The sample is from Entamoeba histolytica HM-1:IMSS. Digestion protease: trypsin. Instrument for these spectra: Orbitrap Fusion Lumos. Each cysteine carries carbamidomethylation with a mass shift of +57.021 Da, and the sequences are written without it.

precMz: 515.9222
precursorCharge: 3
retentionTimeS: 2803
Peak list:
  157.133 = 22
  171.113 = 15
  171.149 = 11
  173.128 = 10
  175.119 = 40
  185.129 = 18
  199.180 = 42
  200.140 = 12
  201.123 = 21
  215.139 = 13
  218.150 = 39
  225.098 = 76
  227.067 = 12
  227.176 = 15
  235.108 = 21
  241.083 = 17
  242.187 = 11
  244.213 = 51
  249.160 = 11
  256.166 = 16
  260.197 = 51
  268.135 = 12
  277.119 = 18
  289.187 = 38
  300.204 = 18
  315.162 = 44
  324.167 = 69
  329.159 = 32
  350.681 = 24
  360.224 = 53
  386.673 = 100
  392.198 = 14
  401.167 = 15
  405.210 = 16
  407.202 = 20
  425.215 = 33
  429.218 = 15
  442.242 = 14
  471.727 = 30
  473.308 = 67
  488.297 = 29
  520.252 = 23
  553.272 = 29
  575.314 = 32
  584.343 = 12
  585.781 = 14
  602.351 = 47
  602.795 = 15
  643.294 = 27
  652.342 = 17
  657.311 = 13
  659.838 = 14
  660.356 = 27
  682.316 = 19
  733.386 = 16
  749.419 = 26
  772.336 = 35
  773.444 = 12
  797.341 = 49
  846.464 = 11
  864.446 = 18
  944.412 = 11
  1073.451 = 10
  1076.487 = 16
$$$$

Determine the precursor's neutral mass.
1544.745 Da [(m/z − 1.00728) × 3].

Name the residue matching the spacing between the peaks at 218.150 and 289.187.
Observed 71.037, residue mass 71.037, matched to alanine (A).

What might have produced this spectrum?
SHVTQEDFELAAAK (99%)

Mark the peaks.
mz,ion
225.098,b2
324.167,b3
473.308,y5
360.224,y4
797.341,b7
602.351,y6
218.150,y2
289.187,y3
425.215,b4
553.272,b5
749.419,y7
157.133,int. LA-CO
201.123,y2-NH3
407.202,b4-H2O
682.316,b6
185.129,int. LA
864.446,y8
277.119,int. FE
256.166,int. LAA
602.795,y11-H2O++
200.140,y2-H2O
584.343,y6-H2O
268.135,b5-H2O++
944.412,b8
1073.451,b9